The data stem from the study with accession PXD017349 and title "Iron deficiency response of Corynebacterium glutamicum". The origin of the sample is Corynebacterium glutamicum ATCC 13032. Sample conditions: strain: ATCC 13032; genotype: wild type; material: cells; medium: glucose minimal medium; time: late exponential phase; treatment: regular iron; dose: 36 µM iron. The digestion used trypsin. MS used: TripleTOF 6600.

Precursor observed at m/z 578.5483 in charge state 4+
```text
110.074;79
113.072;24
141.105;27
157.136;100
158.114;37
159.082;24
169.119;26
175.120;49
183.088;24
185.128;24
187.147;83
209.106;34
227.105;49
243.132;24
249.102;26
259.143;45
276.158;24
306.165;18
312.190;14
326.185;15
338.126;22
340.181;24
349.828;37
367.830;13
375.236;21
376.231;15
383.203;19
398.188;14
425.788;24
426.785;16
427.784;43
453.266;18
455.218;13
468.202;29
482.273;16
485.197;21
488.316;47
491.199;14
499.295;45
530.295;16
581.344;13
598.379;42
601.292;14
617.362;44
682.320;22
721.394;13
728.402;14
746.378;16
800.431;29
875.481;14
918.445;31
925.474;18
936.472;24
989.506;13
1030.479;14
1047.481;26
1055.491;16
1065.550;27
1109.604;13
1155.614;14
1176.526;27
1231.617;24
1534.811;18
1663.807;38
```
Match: AIGTPAHEFRELNEEELVTR (confidence 99%)
PTMs: none; Elemental formula: C100H159N29O34; Monoisotopic mass: 2310.1604 Da; Explained intensity: 31%; Bond coverage: 10 of 19; Source protein: Large ribosomal subunit protein uL29 (rpmC, Q8NSZ9); Residues: 2-21
Annotation:
| m/z | ion |
|---|---|
| 110.07 | imm(H) |
| 157.14 | a2 |
| 175.12 | y1 |
| 185.13 | b2 |
| 259.14 | y2-NH3 |
| 375.24 | y3 |
| 488.32 | y4 |
| 617.36 | y5 |
| 728.40 | y6-H2O |
| 936.47 | y15(2+) |
| 989.51 | y8 |
| 1231.62 | y10 |
| 1534.81 | y12 |
| 1663.81 | y13 |